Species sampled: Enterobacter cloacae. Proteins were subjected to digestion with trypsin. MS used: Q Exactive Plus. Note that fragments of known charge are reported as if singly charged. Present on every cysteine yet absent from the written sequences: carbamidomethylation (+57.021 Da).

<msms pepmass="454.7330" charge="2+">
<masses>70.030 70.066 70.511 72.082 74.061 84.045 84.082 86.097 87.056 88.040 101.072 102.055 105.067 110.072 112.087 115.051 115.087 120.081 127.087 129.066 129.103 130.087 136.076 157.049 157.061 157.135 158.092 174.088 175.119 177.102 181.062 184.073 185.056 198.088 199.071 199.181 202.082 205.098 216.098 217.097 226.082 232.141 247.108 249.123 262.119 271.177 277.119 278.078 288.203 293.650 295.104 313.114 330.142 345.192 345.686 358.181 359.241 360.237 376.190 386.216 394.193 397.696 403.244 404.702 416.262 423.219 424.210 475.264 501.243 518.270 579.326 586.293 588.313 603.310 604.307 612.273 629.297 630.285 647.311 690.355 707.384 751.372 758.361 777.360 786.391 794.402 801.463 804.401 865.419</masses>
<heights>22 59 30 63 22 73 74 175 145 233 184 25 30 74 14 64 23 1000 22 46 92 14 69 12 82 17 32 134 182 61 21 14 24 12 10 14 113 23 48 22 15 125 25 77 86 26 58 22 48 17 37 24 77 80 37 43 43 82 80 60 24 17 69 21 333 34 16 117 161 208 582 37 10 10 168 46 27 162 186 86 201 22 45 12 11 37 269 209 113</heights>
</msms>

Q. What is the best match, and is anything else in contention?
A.
1. NSQYGALR [very high]

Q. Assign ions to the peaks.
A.
immonium Q-NH3	84.045
immonium L/I	86.097
a1	87.056
immonium Q	101.072
immonium R-NH3	112.087
immonium Y	136.076
y1-NH3	158.092
a2	174.088
y1	175.119
b2-H2O	184.073
b2-NH3	185.056
b2	202.082
y2-NH3	271.177
y2	288.203
b3-NH3	313.114
b3	330.142
y6-NH3 2+	345.686
y3	359.241
y4	416.262
y5	579.326
y6-NH3	690.355
y6	707.384

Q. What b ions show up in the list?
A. b2 and b3.